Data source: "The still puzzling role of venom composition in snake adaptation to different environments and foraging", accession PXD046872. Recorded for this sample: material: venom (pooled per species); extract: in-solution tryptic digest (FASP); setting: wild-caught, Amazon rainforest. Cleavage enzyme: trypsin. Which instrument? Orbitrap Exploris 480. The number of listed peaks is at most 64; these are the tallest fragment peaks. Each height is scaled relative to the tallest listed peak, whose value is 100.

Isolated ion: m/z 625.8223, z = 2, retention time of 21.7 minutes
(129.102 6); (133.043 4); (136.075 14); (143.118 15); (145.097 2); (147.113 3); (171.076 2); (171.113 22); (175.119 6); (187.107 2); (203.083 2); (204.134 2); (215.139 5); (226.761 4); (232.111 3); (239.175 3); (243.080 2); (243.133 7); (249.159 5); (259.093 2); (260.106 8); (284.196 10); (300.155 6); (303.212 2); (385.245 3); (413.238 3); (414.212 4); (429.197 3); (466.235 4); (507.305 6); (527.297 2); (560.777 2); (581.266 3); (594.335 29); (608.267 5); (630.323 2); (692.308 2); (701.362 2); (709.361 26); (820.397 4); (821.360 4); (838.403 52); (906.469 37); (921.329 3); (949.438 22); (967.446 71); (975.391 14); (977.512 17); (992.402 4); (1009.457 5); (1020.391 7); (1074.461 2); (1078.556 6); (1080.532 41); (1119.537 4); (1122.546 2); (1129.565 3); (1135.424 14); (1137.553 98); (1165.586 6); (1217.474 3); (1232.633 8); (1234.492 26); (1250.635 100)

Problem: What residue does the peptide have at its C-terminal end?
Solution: Lysine [K].

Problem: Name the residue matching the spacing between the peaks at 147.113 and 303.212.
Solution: Gap 156.099: arginine (R), residue mass 156.101.

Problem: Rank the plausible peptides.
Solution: IGLEEDSGFRK (confident)

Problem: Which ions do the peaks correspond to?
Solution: [(129.102, "y1-H2O"), (143.118, "a2"), (147.113, "y1"), (171.113, "b2"), (215.139, "internal LE-CO"), (243.133, "internal LE"), (259.093, "internal EE"), (284.196, "b3"), (300.155, "internal GLE"), (303.212, "y2"), (385.245, "a4"), (413.238, "b4"), (429.197, "internal GLEE"), (507.305, "y4"), (594.335, "y5"), (709.361, "y6"), (820.397, "y7-H2O"), (838.403, "y7"), (949.438, "y8-H2O"), (967.446, "y8"), (1080.532, "y9"), (1119.537, "y10-H2O"), (1137.553, "y10"), (1250.635, "parent")]

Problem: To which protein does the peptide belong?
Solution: BATXCTL27 (A0A1L8D650, Bothrops atrox), residues 126 to 136 (other genes whose proteins hold it: 1).